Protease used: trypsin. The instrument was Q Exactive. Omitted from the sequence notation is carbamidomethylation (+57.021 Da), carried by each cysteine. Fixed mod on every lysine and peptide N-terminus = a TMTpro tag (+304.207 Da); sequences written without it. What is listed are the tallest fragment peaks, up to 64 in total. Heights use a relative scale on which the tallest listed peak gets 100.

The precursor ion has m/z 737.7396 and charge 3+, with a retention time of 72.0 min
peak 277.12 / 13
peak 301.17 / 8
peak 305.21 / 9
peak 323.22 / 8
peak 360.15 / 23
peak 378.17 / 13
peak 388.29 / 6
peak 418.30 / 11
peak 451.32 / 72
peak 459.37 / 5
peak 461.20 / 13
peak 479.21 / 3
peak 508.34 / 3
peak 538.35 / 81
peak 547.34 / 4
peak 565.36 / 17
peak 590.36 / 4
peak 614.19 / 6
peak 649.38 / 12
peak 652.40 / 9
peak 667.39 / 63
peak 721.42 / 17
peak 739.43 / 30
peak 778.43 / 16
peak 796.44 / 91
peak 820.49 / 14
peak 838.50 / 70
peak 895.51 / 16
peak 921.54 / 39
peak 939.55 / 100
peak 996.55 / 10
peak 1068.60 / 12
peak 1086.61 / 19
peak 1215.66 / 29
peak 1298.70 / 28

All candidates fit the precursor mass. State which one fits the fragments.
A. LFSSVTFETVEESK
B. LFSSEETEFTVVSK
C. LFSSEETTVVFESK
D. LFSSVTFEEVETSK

A: LFSSVTFETVEESK. Matched b and y ions per candidate: 14 for A, 6 for B, 8 for C and 11 for D.

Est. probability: 99%
Annotated peaks: b6 939.55; y4 796.44; y2 538.35; y1 451.32; b5 838.50; y3 667.39; b6-H2O 921.54; b4 739.43; b8 1215.66; b9-H2O 1298.70; TFE-H2O internal 360.15; b7 1086.61; b2 565.36; b4-H2O 721.42; y5 895.51; y4-H2O 778.43; b5-H2O 820.49; TFE internal 378.17; FE internal 277.12; y3-H2O 649.38; b7-H2O 1068.60; b1 418.30; y6 996.55; cleaved tag 305.21; b3 652.40; TFET internal 479.21